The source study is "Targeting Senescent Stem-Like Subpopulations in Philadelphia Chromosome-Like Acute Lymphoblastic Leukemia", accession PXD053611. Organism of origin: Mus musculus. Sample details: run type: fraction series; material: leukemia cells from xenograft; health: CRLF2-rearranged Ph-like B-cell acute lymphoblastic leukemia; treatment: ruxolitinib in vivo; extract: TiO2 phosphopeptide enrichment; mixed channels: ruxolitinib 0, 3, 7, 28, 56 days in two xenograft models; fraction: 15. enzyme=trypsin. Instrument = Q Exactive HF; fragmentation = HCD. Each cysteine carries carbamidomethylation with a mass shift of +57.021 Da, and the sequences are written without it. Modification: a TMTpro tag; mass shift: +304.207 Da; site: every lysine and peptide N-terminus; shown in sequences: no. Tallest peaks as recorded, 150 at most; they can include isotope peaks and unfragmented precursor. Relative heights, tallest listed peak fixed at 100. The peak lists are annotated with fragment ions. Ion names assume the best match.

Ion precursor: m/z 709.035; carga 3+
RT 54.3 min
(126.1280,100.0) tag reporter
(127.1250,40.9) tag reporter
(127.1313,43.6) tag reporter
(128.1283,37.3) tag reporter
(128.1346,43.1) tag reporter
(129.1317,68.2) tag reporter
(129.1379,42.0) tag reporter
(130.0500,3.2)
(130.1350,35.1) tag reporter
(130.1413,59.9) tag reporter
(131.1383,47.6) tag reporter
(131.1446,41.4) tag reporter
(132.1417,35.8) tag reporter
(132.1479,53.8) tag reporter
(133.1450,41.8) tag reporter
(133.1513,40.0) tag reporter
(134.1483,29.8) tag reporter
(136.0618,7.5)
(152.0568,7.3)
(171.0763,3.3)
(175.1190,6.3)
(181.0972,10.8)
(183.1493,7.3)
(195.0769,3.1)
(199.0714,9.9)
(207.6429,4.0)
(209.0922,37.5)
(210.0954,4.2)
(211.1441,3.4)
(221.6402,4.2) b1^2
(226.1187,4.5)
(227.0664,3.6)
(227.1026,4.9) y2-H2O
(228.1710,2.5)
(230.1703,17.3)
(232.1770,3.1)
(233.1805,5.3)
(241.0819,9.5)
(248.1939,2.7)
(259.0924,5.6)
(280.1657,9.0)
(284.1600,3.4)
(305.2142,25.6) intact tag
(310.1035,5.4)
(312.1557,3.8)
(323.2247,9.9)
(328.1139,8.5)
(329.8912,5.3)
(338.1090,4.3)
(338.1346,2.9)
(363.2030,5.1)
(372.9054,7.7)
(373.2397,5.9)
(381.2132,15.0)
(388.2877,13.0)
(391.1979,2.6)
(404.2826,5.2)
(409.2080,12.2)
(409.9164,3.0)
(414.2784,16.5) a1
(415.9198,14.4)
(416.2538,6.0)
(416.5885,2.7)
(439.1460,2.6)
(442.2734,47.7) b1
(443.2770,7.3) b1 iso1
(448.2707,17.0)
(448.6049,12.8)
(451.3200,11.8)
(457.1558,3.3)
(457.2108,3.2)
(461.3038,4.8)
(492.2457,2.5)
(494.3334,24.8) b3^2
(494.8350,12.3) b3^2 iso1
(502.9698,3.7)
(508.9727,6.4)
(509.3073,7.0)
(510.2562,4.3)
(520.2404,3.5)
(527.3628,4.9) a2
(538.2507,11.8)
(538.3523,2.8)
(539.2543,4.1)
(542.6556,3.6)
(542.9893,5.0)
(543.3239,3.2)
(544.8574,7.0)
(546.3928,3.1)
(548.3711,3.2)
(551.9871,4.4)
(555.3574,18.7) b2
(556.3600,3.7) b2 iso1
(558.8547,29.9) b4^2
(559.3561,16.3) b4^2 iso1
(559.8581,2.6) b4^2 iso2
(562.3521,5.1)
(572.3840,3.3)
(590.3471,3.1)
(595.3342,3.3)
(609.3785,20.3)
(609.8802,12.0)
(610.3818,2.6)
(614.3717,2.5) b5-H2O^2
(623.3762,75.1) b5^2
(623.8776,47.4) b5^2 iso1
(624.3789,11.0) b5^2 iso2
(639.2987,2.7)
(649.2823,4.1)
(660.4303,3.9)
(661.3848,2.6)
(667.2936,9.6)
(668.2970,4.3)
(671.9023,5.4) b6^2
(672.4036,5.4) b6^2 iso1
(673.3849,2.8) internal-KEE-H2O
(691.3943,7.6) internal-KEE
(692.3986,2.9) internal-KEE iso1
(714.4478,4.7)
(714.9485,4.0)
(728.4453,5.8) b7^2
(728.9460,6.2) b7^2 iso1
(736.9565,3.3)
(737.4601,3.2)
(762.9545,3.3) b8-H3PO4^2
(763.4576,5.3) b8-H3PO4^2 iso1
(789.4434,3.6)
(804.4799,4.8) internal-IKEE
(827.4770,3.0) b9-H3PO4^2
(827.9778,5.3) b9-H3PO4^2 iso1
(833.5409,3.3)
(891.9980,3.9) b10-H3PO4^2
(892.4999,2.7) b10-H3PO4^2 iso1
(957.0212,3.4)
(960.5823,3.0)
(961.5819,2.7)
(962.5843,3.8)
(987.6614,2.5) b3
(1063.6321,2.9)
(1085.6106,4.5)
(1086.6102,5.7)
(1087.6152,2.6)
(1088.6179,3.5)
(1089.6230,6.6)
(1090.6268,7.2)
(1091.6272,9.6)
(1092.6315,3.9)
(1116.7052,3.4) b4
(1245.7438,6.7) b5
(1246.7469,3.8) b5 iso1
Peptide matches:
1. HIKEEPLS(ph)EEEP (highly likely, 90%)
PTMs: phosphorylation on S8; Elemental formula: C78[13C]14H148N17[15N]4O33P; Share of listed intensity explained: 67%; Source protein: Nucleolar protein 58 (Nop58, Q6DFW4); Protein positions: 502-513; Measured neutral mass: 2124.083 Da; Cleavage: one end was not made by the enzyme; Residues the ladder does not order: S8-P12